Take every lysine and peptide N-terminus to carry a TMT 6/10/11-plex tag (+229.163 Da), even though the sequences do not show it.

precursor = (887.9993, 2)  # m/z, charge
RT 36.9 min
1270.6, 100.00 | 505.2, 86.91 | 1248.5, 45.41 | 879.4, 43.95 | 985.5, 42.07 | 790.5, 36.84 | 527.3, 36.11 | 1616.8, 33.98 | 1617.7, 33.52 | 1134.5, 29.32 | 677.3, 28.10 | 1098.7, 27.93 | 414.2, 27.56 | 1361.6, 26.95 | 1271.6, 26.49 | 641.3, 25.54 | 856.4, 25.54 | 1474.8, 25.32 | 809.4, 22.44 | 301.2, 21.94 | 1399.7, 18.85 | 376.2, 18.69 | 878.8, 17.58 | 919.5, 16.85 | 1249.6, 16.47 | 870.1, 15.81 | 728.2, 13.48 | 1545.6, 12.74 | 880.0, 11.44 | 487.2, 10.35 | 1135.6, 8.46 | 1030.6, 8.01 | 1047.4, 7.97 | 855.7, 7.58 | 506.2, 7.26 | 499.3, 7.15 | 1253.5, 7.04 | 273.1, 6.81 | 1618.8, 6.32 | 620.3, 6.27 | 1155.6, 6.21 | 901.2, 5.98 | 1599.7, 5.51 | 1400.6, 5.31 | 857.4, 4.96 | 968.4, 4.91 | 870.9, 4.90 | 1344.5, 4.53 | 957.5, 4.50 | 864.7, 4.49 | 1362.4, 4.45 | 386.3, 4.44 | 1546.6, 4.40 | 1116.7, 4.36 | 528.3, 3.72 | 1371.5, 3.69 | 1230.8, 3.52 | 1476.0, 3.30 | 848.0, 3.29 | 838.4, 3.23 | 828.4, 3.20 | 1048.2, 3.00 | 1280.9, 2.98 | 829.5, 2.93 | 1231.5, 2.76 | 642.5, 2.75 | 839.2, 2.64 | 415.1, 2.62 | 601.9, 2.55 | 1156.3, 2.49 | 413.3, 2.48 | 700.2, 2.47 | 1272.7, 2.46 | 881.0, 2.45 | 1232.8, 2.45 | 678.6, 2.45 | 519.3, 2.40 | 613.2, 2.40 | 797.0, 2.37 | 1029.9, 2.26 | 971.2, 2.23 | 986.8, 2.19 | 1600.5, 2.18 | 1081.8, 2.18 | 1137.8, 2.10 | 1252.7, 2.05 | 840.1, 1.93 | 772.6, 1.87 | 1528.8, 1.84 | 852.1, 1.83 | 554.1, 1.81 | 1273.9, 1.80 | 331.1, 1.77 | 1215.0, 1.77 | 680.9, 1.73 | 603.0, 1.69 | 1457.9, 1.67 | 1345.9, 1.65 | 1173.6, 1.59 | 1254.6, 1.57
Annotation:
273.1  a_1
301.2  b_1
376.2  y_1
386.3  a_2
414.2  b_2
415.1  b_2 M+1
487.2  y_2-H2O
499.3  a_3
505.2  y_2
506.2  y_2 M+1
527.3  b_3
528.3  b_3 M+1
620.3  y_3
641.3  b_4
642.5  b_4 M+1
677.3  y_4
728.2  b_5
790.5  y_5
838.4  b_6-H2O
856.4  b_6
857.4  b_6 M+1
878.8  precursor-H2O²⁺
919.5  y_6
957.5  a_7
968.4  b_7-NH3
985.5  b_7
1047.4  y_7
1098.7  b_8
1134.5  y_8
1135.6  y_8 M+1
1155.6  b_9
1231.5  y_9-NH3
1248.5  y_9
1249.6  y_9 M+1
1252.7  b_10-H2O
1253.5  b_10-NH3
1254.6  b_10-NH3 M+1
1270.6  b_10
1271.6  b_10 M+1
1361.6  y_10
1362.4  y_10 M+1
1399.7  b_11
1400.6  b_11 M+1
1474.8  y_11
Peptide: ALINSQELGDEK
ID confidence: near certain, 99%
PTMs: only the fixed ones; Chemical formula: C71[13C]8H133N17[15N]2O26; Calculated monoisotopic mass: 1773.9878 Da; Precursor error: -2.1 ppm; Intensity explained: 72%; Bonds covered: 11 of 11; From protein: Inhibitor of growth protein 2 (ING2, Q9H160); Order not fixed by the main ion series: none

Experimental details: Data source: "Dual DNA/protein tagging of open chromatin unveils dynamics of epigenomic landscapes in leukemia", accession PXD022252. The analysed material came from Homo sapiens. Experimental condition: material: nuclear lysate; extract: streptavidin enrichment of biotin-tagged chromatin proteins. Cleaved with trypsin. The instrument was LTQ Orbitrap, and the fragmentation method was CID. Low-resolution MS/MS; allow 0.5 m/z on fragment masses.